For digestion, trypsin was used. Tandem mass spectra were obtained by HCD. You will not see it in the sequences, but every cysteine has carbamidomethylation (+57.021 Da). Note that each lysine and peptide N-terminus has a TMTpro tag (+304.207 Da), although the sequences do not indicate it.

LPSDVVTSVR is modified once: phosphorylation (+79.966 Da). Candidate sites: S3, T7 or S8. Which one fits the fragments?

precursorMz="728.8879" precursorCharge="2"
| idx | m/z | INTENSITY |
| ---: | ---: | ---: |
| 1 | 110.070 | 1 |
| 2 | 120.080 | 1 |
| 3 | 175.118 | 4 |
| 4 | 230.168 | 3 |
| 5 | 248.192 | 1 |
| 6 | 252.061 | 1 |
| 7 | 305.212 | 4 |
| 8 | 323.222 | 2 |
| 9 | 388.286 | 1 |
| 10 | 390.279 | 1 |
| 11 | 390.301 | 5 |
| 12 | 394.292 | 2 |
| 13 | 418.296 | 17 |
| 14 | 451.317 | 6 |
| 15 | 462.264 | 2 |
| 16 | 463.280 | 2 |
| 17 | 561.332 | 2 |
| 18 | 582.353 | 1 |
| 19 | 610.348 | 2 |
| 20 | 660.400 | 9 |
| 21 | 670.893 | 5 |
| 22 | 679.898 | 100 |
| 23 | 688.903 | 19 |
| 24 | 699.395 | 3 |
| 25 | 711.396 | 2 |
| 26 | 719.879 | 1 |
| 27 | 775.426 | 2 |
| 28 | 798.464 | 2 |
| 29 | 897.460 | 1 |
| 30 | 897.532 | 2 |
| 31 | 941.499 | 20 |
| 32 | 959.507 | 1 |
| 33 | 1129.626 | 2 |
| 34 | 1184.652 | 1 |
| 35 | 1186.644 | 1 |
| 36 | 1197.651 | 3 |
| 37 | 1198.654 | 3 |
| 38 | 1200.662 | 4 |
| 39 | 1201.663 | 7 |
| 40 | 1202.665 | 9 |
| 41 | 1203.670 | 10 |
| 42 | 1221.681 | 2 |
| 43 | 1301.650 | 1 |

Localization to S3 is in line with y5 at 561.332, y6 at 660.400 and y7 at 775.426; localization to T7 is not. The assignment to S3 agrees with y5 at 561.332, y6 at 660.400 and y7 at 775.426, while the assignment to S8 does not. With the modification at S3, the peptide reads LPS(+79.97)DVVTSVR.

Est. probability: 99%
Peak labels: y1 = 175.118; cleaved tag = 305.212; a1 = 390.301; b1 = 418.296; y4 = 462.264; y5 = 561.332; y6 = 660.400; precursor-H3PO4++ = 679.898; b4-H3PO4 = 699.395; precursor-H2O++ = 719.879; y7 = 775.426; b5-H3PO4 = 798.464; b6-H3PO4 = 897.532; y9-H3PO4 = 941.499